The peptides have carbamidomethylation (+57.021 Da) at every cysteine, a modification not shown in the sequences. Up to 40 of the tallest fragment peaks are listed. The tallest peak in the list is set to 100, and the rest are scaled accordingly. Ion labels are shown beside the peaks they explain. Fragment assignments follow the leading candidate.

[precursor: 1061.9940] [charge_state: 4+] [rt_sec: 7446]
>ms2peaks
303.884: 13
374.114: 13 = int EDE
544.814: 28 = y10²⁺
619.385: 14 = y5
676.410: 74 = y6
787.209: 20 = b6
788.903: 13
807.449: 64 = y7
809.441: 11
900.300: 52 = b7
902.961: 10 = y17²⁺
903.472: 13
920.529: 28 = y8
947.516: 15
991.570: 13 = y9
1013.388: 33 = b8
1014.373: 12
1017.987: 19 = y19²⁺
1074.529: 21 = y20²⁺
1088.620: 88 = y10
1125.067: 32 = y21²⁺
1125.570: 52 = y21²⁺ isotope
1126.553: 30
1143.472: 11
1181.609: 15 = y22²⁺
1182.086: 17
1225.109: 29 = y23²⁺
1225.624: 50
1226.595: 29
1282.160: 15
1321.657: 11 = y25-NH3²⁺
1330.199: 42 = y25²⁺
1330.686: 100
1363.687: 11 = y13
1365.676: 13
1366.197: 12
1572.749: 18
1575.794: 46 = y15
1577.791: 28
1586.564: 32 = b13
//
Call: DYCGCMIIEDEEAPISITLDDTKPDGSMPAIMGFILAR (good)
Formula: C182H290N44O62S5
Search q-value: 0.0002
Protein match: Amine oxidase [flavin-containing] A (Maoa, Q64133)
Residues: 319-356
Neutral mass: 4243.947 Da

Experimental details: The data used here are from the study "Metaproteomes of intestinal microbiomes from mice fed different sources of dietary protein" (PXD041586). The sample: strain: C57BL/6J; material: feces; treatment: 20% casein protein diet. Peptides were generated by digestion with trypsin. Run on Q Exactive HF, fragmented with HCD.